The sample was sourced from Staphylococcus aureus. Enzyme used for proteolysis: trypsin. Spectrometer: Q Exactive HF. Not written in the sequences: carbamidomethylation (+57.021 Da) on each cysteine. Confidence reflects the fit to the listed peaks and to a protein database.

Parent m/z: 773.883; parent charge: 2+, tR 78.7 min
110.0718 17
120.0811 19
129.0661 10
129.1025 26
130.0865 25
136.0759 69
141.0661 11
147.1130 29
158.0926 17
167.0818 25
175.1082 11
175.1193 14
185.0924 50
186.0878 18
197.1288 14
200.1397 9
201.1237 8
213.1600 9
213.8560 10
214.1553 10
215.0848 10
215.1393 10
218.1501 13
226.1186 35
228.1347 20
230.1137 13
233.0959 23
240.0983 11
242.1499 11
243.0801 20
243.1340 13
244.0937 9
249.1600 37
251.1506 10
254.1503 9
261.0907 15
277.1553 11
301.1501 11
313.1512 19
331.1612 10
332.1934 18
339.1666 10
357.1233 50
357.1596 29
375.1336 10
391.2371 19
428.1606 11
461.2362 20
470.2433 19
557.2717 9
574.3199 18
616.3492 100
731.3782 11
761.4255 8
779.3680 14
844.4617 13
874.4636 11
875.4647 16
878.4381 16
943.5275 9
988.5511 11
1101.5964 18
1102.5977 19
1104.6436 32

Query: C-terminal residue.
K, lysine.

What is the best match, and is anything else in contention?
EMNAGTVLDPQMIK (confidence 99%)

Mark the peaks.
ion	m/z
y5	616.3492
b3-H2O	357.1233
int. PQM	357.1596
y1	147.1130
y1-H2O	129.1025
y1-NH3	130.0865
a2	233.0959
b2-H2O	243.0801
int. PQMI	470.2433
y3	391.2371
y10 isotope	1102.5977
y10	1101.5964
b2	261.0907
int. AGT	230.1137
y7	844.4617
b4-H2O	428.1606
y6	731.3782
b3	375.1336
y8	943.5275

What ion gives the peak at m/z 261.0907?
You are looking at b2 at m/z 261.0907, which corresponds to the first 2 residues (EM), charge 1+.

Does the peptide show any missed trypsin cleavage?
Zero missed sites.

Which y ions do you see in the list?
y1, y3, y5, y6, y7, y8 and y10.

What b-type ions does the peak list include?
b2 and b3.